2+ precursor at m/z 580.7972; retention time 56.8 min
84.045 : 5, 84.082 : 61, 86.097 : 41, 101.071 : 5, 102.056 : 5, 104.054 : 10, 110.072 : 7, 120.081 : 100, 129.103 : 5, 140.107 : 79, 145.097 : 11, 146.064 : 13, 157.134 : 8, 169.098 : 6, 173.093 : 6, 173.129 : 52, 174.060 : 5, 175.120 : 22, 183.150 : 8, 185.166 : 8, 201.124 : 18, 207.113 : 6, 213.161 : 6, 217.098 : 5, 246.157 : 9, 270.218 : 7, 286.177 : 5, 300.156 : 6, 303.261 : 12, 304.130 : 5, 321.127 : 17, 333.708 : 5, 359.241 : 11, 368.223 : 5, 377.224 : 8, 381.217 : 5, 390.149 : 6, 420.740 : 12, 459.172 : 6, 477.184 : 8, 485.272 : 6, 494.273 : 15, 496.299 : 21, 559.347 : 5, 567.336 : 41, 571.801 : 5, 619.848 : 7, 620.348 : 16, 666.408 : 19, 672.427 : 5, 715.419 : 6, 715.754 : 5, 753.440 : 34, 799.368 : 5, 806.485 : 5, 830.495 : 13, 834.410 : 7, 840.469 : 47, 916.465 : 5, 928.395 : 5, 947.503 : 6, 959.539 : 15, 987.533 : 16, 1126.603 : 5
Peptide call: [Acetyl]-MFSSVAHLAR
Certainty: very high
Alternative assignments: none close
Elemental formula: C51H81N15O14S | Theoretical neutral mass: 1159.5808 Da | Precursor mass error: -0.8 ppm | Intensity explained: 52% | Backbone bonds with an ion: 9 of 9 | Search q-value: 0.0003 | Observed mass: 1159.580 Da | Residues whose order the peaks leave open: none
Annotation:
- 86.10: L/I immonium
- 104.05: M immonium
- 110.07: H immonium
- 120.08: F immonium
- 146.06: a1
- 174.06: b1
- 175.12: y1
- 246.16: y2
- 321.13: b2
- 333.71: y6^2
- 359.24: y3
- 368.22: y7-18^2
- 377.22: y7^2
- 390.15: b3-18
- 420.74: y8^2
- 477.18: b4-18
- 485.27: y9-18^2
- 494.27: y9^2
- 496.30: y4
- 567.34: y5
- 571.80: precursor-18^2
- 666.41: y6
- 753.44: y7
- 840.47: y8
- 987.53: y9

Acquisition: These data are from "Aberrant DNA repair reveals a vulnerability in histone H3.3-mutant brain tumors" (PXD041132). The sample was prepared from Homo sapiens. Sample conditions: strain: U2OS; material: cells (histone gel bands from total extract). Enzymatic digestion was performed using trypsin. Mass spectrometer: Q Exactive HF. Fragmentation method: HCD.